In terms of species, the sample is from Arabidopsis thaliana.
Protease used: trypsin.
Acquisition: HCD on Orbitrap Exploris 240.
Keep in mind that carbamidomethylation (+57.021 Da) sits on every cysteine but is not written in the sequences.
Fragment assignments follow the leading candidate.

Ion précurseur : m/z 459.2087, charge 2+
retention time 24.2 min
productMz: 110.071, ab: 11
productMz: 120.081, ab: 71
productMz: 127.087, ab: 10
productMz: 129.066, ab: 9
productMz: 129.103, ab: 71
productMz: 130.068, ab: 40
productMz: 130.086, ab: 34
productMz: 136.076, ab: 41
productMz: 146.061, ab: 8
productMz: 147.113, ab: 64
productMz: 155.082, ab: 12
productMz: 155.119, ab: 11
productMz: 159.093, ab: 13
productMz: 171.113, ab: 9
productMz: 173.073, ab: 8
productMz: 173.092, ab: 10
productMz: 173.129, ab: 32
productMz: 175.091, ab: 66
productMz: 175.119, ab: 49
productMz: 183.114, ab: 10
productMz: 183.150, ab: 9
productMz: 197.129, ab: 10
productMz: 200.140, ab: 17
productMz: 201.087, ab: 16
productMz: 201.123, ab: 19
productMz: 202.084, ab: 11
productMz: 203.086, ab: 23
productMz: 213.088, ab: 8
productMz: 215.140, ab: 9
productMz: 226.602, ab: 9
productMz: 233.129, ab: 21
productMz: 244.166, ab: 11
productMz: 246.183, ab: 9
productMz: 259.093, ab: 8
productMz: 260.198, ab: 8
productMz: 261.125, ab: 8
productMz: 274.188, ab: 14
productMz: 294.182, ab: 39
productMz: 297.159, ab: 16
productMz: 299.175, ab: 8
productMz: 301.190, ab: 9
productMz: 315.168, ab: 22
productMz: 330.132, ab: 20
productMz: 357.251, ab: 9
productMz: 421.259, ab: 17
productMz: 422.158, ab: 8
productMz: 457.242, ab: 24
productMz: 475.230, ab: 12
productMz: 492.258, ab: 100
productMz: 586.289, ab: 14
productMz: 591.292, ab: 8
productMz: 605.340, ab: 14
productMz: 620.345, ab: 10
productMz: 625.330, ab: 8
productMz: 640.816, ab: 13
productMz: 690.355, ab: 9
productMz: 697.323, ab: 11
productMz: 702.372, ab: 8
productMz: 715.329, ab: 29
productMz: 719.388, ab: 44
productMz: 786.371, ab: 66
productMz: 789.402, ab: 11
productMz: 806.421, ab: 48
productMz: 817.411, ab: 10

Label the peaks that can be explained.
147.113	y1
294.182	y2
457.242	y3
586.289	y4
715.329	y5
786.371	y6
203.086	b2
129.103	y1-H2O
130.086	y1-NH3
697.323	y5-H2O
175.091	a2
330.132	internal AEE
422.158	internal EEY
120.081	F immonium
136.076	Y immonium

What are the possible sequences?
MAEEYFK
Match probability: 99%

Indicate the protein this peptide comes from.
Uncharacterized methyltransferase At2g41040, chloroplastic (At2g41040, Q0WPT7), residues 175 to 181.

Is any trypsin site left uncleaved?
There are none.

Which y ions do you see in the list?
y1, y2, y3, y4, y5 and y6.